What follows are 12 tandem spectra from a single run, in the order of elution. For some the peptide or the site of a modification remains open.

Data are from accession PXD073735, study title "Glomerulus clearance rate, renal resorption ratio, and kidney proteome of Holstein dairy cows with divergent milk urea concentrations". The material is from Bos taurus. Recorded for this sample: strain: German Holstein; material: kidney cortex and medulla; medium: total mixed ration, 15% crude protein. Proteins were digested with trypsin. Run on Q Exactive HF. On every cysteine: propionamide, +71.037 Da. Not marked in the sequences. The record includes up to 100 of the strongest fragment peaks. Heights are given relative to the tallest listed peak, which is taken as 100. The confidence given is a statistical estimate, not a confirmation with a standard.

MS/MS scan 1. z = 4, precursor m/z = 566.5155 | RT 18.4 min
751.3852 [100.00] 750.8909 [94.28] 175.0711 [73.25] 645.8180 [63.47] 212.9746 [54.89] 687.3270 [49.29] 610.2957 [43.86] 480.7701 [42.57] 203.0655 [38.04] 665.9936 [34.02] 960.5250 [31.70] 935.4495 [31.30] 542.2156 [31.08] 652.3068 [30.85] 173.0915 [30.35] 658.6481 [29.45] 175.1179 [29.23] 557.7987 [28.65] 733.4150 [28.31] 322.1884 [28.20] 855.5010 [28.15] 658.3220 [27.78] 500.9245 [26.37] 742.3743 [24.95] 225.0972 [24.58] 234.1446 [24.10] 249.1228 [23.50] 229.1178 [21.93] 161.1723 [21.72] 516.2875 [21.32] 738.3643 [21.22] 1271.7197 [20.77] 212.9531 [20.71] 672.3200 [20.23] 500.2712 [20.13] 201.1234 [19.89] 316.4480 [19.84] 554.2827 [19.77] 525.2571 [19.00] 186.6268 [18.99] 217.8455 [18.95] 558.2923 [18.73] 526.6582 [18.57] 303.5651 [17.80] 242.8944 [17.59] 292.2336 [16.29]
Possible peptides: {"DSSTM[Oxidation]SHPIAGGGIGDHSHQVR via the M+1 peak": "85%"}
Share of listed intensity explained: 35%
What each peak is: 175.07 a2+, 175.12 y1+, 203.07 b2+, 500.92 y15+++, 610.30 y12++, 645.82 y13++, 658.32 y19+++, 687.33 y20+++, 742.37 y15-NH3++, 750.89 y15++, 935.45 y8+

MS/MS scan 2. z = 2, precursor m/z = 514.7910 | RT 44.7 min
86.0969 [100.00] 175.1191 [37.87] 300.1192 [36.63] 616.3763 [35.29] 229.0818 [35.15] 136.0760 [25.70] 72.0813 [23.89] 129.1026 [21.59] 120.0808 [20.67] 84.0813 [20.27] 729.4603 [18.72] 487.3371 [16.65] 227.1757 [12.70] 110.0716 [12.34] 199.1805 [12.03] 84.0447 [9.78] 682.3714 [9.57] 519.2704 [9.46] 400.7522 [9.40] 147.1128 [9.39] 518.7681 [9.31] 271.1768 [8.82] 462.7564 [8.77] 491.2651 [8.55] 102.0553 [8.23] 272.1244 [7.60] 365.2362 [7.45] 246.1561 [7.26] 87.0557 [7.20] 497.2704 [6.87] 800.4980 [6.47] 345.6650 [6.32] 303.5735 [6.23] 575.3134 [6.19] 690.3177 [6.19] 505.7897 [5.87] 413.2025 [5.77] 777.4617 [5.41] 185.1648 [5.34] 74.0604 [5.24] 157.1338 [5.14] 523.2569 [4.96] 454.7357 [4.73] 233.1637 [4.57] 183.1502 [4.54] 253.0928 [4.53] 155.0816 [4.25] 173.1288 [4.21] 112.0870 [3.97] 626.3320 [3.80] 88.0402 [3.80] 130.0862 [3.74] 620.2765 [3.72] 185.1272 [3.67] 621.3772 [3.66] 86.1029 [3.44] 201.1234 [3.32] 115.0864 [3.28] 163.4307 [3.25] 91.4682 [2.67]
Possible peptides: {"[Formyl]-EAAIEALKR": "85%"}
Share of listed intensity explained: 54%
What each peak is: 84.04 E-H2O immonium, 84.08 K-NH3 immonium, 86.10 L/I immonium, 102.06 E immonium, 112.09 R-NH3 immonium, 157.13 AI-CO internal, 175.12 y1+, 185.13 AI internal, 229.08 b2+, 272.12 a3+, 300.12 b3+, 365.24 y6++, 400.75 y7++, 413.20 b4+, 487.34 y4+, 505.79 precursor-H2O++, 616.38 y5+, 729.46 y6+, 800.50 y7+

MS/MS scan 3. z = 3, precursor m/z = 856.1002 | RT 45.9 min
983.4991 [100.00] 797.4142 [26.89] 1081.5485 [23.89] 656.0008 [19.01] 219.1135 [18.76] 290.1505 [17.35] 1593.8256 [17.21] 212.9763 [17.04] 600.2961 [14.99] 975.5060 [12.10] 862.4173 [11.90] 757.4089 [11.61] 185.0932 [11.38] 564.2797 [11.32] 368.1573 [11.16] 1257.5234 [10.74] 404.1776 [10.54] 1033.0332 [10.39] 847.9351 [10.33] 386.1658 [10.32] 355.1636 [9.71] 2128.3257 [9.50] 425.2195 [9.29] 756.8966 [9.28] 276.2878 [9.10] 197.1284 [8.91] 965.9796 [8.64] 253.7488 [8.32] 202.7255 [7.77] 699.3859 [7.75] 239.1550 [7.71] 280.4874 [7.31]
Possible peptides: {"AASSSPVPSSTPSPSLHLGSTEEAIR via the M+1 peak": "90%"}
Share of listed intensity explained: 58%
What each peak is: 185.09 SP internal, 197.13 PV internal, 386.17 b5-H2O+, 404.18 b5+, 600.30 b7+, 797.41 y15++, 847.94 y16++, 862.42 y8+, 965.98 b21-H2O++, 975.51 y9+, 983.50 y19++, 1033.03 y20++, 1081.55 y21++, 1593.83 y15+

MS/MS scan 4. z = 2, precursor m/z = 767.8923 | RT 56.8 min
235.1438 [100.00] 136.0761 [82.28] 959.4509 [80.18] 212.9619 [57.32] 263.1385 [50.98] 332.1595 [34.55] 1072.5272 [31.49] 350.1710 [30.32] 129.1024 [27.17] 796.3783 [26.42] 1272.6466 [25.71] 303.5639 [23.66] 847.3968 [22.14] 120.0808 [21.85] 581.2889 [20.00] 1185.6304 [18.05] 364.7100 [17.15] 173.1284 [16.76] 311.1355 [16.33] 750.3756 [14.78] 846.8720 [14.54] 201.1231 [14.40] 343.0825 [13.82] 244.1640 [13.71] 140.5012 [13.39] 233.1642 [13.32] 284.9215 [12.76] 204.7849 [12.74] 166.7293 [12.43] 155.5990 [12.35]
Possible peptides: {"YVSLIYTNYE[Methyl]AGK": "85%"}
Share of listed intensity explained: 66%
What each peak is: 129.10 y1-H2O+, 136.08 Y immonium, 173.13 SL-CO internal, 201.12 SL internal, 235.14 a2+, 263.14 b2+, 332.16 b3-H2O+, 350.17 b3+, 581.29 y5+, 796.38 y7+, 959.45 y8+, 1072.53 y9+, 1185.63 y10+, 1272.65 y11+

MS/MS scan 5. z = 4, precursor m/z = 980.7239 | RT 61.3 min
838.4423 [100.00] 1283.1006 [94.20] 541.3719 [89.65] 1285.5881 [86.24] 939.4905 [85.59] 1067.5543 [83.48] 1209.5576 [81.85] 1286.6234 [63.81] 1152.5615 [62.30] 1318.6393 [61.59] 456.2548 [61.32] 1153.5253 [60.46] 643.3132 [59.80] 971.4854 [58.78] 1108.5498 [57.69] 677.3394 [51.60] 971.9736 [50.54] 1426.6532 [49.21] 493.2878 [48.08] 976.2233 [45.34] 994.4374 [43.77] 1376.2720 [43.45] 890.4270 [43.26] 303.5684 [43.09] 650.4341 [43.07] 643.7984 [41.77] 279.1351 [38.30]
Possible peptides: {"DLARPGEVTQSQAFDFEFTHVEKPYESYTGQNVK via the M+2 peak": "60%"}
What each peak is: 456.25 b4+, 643.31 y11++, 677.34 b13++, 838.44 b8+, 939.49 b9+, 1067.55 b10+, 1209.56 y20++, 1283.10 y21++, 1285.59 y11+, 1318.64 y22++

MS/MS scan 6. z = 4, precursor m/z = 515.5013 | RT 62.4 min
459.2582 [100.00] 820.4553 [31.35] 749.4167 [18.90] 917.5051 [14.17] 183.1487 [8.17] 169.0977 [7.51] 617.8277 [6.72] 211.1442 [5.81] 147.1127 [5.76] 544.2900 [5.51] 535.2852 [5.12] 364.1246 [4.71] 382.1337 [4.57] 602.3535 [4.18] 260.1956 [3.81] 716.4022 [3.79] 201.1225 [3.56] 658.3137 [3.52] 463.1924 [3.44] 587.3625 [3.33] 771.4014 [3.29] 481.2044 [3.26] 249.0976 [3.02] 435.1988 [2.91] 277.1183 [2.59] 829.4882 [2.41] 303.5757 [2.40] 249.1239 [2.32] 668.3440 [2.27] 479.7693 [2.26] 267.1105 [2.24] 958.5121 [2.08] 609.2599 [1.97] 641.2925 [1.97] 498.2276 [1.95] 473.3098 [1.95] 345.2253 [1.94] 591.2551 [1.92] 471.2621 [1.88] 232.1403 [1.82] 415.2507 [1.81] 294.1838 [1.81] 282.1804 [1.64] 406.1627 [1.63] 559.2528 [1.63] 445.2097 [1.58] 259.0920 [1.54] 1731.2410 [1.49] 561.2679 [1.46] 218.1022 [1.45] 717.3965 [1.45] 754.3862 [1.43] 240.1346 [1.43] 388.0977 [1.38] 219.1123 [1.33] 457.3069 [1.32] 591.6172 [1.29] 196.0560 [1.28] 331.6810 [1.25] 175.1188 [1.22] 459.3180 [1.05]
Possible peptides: {"EHDVQNTFEEIEKNLGR via the M+1 peak": "85%", "EHDVQN[Deamidated]TFEEIEKNLGR": "10%"}
Share of listed intensity explained: 55%
What each peak is under the best match: 175.12 y1+, 232.14 y2+, 249.10 b2-H2O+, 249.12 TF internal, 259.09 EE internal, 267.11 b2+, 277.12 FE internal, 294.18 y5++, 345.23 y3+, 364.12 b3-H2O+, 382.13 b3+, 406.16 FEE internal, 415.25 y7++, 459.26 y4+, 463.19 b4-H2O+, 471.26 y8-NH3++, 479.77 y8++, 481.20 b4+, 535.29 y9-H2O++, 544.29 y9++, 587.36 y5+, 591.26 b5-H2O+, 609.26 b5+, 617.83 y10++, 668.34 y11++, 716.40 y6+, 829.49 y7+

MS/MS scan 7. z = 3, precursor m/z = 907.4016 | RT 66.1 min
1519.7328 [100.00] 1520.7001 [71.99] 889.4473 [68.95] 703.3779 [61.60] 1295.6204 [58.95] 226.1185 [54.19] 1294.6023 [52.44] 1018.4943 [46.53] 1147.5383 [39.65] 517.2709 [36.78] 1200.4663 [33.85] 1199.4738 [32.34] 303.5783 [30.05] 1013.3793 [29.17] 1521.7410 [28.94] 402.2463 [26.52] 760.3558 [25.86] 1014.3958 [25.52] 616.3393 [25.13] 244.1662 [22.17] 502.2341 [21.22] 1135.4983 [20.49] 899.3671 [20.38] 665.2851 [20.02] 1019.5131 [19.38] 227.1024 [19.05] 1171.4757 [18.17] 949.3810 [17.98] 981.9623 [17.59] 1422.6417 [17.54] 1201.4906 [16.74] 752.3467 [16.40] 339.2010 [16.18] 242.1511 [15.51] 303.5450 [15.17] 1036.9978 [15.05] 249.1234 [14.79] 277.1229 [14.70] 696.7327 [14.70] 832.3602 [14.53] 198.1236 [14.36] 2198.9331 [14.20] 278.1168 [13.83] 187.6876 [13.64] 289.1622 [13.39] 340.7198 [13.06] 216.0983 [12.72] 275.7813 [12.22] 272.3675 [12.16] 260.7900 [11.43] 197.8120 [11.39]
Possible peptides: {"ANHGPGMSM[Oxidation]NWPQFEEWSVDLNR via the M+2 peak": "85%", "ANHGPGM[Oxidation]SMNWPQFEEWSVDLNR via the M+2 peak": "10%"}
Share of listed intensity explained: 52%
What each peak is under the best match: 198.12 PQ-CO internal, 226.12 PQ internal, 289.16 y2+, 402.25 y3+, 517.27 y4+, 616.34 y5+, 665.29 b7+, 703.38 y6+, 760.36 y12++, 889.45 y7+, 899.37 b9+, 1013.38 b10+, 1018.49 y8+, 1147.54 y9+, 1171.48 a11+, 1199.47 b11+, 1294.60 y10+, 1422.64 y11+, 1519.73 y12+

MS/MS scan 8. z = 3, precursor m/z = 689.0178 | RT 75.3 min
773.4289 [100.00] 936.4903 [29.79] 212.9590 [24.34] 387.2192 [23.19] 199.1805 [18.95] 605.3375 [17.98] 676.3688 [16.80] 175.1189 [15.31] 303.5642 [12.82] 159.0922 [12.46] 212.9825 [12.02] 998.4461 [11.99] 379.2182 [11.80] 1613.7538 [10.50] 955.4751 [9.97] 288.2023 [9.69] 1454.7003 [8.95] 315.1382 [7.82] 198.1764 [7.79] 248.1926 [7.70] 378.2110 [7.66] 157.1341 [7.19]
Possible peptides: {"IIWQDGTDSIYPAVW[Dioxidation]LR": "40%"}
What each peak is: 159.09 W immonium, 175.12 y1+, 199.18 a2+, 288.20 y2+, 387.22 y6++, 605.34 y4+, 676.37 y5+, 773.43 y6+, 936.49 y7+, 998.45 b9-H2O+

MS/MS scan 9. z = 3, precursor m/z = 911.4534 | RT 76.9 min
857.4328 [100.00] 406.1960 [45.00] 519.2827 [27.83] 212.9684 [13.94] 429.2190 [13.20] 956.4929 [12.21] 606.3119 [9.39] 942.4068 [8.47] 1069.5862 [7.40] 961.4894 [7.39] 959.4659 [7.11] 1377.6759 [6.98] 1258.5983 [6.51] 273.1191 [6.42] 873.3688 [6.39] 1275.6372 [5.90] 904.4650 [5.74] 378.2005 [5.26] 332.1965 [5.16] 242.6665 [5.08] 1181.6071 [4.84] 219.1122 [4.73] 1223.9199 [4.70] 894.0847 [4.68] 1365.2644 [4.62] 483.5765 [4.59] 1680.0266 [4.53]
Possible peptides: {"[Formyl]-TIYISGQLGM[Oxidation]DPASGQLVPGGVAEEAK": "40%"}
What each peak is: 273.12 SGQ internal, 378.20 a3+, 406.20 b3+, 429.22 y9++, 519.28 b4+, 606.31 b5+, 857.43 y9+, 904.47 b8+, 956.49 y10+, 961.49 b9+, 1069.59 y11+

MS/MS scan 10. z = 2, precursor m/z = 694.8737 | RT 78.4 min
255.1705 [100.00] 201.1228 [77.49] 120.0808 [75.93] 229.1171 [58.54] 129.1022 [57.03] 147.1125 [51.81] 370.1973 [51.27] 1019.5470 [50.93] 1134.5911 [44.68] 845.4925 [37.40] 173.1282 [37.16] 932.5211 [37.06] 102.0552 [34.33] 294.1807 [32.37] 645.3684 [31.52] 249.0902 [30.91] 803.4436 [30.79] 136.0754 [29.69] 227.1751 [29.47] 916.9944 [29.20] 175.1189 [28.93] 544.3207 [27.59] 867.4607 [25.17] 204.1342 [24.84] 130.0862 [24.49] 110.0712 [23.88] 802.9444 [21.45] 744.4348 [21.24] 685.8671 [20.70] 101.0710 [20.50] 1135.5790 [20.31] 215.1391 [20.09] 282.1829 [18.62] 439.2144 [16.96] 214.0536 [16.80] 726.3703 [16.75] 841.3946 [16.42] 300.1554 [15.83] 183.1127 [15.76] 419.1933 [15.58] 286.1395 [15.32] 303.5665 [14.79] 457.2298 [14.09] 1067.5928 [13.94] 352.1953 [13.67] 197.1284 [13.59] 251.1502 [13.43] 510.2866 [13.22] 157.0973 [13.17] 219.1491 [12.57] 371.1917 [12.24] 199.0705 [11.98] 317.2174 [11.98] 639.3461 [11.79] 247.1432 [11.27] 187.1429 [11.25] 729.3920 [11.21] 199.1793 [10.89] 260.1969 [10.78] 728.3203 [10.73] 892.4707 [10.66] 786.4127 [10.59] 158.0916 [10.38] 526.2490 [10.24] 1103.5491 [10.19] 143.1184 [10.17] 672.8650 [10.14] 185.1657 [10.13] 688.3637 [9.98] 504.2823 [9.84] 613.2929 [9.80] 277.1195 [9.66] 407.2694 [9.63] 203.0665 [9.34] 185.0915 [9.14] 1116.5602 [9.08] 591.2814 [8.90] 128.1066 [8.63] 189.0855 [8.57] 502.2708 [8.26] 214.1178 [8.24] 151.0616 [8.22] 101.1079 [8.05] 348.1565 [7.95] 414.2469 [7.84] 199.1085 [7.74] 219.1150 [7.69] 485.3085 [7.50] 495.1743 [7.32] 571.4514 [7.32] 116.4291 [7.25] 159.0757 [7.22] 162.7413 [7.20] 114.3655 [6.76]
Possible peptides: {"[Formyl]-LLDSSTVTHLFK": "90%"}
Share of listed intensity explained: 56%
What each peak is: 101.11 K immonium, 110.07 H immonium, 120.08 F immonium, 129.10 y1-H2O+, 130.09 y1-NH3+, 147.11 y1+, 173.13 TV-CO internal, 183.11 TV-H2O internal, 189.09 ST internal, 201.12 TV internal, 203.07 DS internal, 227.18 a2+, 229.12 LD internal, 251.15 HL internal, 255.17 b2+, 294.18 y2+, 352.20 THL internal, 370.20 b3+, 407.27 y3+, 414.25 y7-H2O++, 439.21 b4-H2O+, 457.23 b4+, 510.29 y9++, 526.25 b5-H2O+, 544.32 y4+, 645.37 y5+, 685.87 precursor-H2O++, 726.37 b7-H2O+, 744.43 y6+, 845.49 y7+, 932.52 y8+, 1019.55 y9+, 1116.56 y10-H2O+, 1134.59 y10+

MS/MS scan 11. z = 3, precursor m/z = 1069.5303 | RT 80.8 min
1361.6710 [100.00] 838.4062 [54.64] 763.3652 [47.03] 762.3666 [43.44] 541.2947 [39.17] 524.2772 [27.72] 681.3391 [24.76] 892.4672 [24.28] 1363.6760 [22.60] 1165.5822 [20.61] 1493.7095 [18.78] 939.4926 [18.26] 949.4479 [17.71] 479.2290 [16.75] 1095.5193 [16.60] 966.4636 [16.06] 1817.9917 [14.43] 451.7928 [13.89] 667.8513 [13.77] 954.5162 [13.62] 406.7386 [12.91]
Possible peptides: {"QNGGEGGININMSSLAGLMPVAQQPVYCASK via the M+1 peak": "40%", "QN[Deamidated]GGEGGININMSSLAGLMPVAQQPVYCASK": "15%"}
What each peak is under the best match: 479.23 y4+, 524.28 PVAQQ internal, 681.34 y12++, 838.41 y7+, 949.45 y8-NH3+, 966.46 y8+, 1165.58 y10+, 1361.67 y12+

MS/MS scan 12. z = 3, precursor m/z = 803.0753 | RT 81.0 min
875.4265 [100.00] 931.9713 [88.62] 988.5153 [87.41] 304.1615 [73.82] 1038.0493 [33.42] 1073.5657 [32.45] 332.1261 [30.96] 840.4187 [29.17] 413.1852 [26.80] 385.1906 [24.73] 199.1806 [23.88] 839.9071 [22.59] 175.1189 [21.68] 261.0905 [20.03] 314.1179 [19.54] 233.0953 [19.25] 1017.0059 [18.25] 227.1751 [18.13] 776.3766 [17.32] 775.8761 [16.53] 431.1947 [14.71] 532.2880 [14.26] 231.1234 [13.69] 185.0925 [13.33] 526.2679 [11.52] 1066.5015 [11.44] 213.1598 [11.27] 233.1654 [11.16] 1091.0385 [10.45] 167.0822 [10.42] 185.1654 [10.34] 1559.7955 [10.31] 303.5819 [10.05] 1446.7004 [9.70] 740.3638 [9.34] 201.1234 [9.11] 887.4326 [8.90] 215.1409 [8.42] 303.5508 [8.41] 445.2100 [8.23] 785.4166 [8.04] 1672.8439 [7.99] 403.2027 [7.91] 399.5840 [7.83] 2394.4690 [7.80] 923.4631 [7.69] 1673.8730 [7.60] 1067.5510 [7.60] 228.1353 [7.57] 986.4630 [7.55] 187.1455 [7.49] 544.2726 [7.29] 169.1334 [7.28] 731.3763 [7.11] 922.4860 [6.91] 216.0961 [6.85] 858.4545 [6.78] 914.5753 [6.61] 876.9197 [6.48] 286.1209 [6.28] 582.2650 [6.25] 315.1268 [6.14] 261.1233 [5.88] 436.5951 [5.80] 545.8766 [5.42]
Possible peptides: {"EMAVLIAQALQTINYGRDDER via the M+1 peak": "99%"}
Share of listed intensity explained: 68%
What each peak is: 175.12 y1+, 185.17 VL-CO internal, 187.15 TI-CO internal, 199.18 LI-CO internal, 213.16 VL internal, 215.14 TI internal, 227.18 LI internal, 228.14 IN internal, 233.10 a2+, 261.09 b2+, 304.16 y2+, 314.12 b3-H2O+, 332.13 b3+, 403.20 a4+, 413.19 b4-H2O+, 431.19 b4+, 526.27 b5-H2O+, 544.27 b5+, 740.36 y12++, 775.88 y13++, 776.38 y13++ isotope, 839.91 y14++, 875.43 y15++, 923.46 y16-NH3++, 931.97 y16++, 988.52 y17++, 1038.05 y18++, 1073.57 y19++